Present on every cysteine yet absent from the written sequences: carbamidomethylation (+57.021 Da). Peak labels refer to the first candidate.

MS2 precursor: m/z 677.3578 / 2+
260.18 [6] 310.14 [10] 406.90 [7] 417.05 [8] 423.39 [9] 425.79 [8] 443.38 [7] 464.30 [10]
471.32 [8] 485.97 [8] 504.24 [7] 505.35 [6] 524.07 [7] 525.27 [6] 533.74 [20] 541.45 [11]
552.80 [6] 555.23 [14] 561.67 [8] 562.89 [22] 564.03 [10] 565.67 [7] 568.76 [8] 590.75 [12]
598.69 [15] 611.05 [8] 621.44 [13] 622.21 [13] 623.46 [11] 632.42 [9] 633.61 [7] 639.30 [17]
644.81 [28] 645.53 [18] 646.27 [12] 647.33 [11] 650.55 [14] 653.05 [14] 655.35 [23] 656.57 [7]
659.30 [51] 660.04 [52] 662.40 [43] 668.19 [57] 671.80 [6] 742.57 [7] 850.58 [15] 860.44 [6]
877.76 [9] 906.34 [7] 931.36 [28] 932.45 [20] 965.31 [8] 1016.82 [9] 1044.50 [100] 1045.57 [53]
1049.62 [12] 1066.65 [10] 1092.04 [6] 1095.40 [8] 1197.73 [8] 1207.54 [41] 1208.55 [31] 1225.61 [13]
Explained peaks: y2+ = 310.14, y7+ = 850.58, y7++ = 425.79, y9+ = 1066.65, y9++ = 533.74, b5+ = 504.24, b8+ = 860.44, b9+ = 931.36, b10+ = 1044.50, b11+ = 1207.54, a3+ = 260.18, precursor-H2O++ = 668.19, b9+ isotope = 932.45, b10+ isotope = 1045.57, b11+ isotope = 1208.55
Top candidate: SAETDRTVALYK, probability 0.99
PTMs: none | Formula: C58H96N16O21 | Calculated monoisotopic mass: 1352.6936 Da | Explained intensity: 39% | Bond coverage: 6 of 11 | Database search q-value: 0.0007 | Precursor neutral mass: 1352.701 Da

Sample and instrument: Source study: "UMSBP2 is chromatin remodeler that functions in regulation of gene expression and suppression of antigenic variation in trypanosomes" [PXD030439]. Species of origin: Trypanosoma brucei. Sample details: material: cell lysate; treatment: affinity pull-down with TbUMSBP2 bait; extract: high-salt eluate, SDS-PAGE gel band, tryptic digest. Protease for the digest: trypsin. Peptides were fragmented with CID and the spectra were recorded on LTQ Orbitrap. The fragment scans are low resolution (about ±0.5 m/z).